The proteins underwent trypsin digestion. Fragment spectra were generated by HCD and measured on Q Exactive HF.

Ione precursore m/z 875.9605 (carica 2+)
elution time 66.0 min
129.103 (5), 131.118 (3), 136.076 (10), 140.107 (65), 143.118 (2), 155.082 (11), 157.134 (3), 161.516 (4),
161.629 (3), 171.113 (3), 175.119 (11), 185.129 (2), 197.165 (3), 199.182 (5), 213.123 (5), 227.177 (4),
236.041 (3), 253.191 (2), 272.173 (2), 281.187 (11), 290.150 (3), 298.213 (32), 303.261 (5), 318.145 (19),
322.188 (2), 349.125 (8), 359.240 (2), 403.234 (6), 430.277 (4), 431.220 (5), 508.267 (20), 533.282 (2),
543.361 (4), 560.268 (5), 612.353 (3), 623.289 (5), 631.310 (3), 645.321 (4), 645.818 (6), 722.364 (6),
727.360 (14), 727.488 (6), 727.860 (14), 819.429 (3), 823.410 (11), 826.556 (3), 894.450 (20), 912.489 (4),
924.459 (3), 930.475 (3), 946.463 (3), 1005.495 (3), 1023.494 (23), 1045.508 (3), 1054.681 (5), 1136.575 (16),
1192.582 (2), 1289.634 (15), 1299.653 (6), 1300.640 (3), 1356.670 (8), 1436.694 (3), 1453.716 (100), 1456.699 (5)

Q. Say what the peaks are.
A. y1 at 175.119 | y2 at 322.188 | y3 at 508.267 | y4 at 623.289 | y5 at 722.364 | y6 at 823.410 | y7 at 894.450 | y8 at 1023.494 | y9 at 1136.575 | y10 at 1299.653 | y11 at 1356.670 | y12 at 1453.716 | y12++ at 727.360 | y13++ at 819.429 | b2 at 298.213 | y12-NH3 at 1436.694 | b2-NH3 at 281.187 | internal PG at 155.082 | internal PGY at 318.145 | internal PGYLEA at 631.310 | immonium Y at 136.076 | y12++ 13C at 727.860

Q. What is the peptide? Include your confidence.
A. LK(+56.03)PGYLEATVDWFR
How sure: fairly confident

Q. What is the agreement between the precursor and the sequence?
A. A theoretical m/z of 875.9618 puts the error at -1.5 ppm.

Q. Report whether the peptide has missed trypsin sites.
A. Missed sites: 0.

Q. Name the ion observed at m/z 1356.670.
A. Ion y11 is the peak at m/z 1356.670: the last 11 residues (GYLEATVDWFR), charge 1+.

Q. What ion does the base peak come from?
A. Assignment for m/z 1453.716: y12, i.e. the last 12 residues (PGYLEATVDWFR), charge 1+.